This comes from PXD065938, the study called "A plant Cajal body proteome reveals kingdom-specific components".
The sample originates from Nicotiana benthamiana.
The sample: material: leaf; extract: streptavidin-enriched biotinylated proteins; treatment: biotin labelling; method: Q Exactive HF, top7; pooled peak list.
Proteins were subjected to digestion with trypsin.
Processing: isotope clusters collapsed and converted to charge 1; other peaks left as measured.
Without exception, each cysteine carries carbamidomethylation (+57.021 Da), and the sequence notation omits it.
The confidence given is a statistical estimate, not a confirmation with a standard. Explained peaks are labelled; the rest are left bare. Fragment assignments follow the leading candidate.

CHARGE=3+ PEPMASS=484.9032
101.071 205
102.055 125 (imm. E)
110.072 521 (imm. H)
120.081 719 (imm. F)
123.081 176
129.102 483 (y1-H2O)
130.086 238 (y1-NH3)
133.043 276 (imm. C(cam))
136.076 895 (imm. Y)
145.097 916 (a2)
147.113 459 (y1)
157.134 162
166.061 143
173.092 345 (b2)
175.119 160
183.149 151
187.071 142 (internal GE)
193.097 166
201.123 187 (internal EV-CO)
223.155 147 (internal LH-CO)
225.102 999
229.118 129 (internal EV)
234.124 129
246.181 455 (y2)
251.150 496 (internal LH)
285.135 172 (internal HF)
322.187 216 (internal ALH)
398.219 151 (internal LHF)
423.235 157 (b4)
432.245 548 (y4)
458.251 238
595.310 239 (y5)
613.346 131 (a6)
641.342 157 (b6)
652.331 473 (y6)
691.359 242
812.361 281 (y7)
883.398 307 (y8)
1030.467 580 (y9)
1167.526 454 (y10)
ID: TALHFACGYGEVK (99%)
Modifications: only the fixed ones; Calculated monoisotopic mass: 1451.6867 Da; Backbone bonds with an ion: 10 of 12; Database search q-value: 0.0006; Measured neutral mass: 1451.688 Da; Order not fixed by the main ion series: T1-A2, G10-E11